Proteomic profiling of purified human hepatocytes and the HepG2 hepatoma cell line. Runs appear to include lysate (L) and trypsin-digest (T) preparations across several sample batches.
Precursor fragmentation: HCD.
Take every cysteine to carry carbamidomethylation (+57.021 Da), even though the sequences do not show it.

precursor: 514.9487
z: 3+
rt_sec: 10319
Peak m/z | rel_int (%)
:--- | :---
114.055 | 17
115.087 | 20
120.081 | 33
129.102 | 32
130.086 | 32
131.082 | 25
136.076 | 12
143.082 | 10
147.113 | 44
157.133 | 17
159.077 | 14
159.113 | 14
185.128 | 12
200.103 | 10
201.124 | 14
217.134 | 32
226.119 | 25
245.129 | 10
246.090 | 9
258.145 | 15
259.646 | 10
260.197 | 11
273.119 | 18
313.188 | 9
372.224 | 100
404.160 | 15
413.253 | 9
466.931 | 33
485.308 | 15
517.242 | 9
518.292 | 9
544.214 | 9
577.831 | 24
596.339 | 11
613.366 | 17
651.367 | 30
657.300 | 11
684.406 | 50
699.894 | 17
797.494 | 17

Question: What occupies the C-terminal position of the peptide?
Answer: Lysine, written K.

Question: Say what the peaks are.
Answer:
147.113,y1
372.224,y3
485.308,y4
613.366,y5
684.406,y6
797.494,y7
159.077,b2
273.119,b3
404.160,b4
517.242,b5
129.102,y1-H2O
130.086,y1-NH3
258.145,y2-NH3
596.339,y5-NH3
657.300,b7-H2O
131.082,a2
157.133,IA-CO internal
185.128,IA internal
200.103,AQ internal
226.119,PQ internal
246.090,NM internal
313.188,LAQ internal

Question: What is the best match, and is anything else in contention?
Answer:
1) SANMIASALAQIPQK | 99%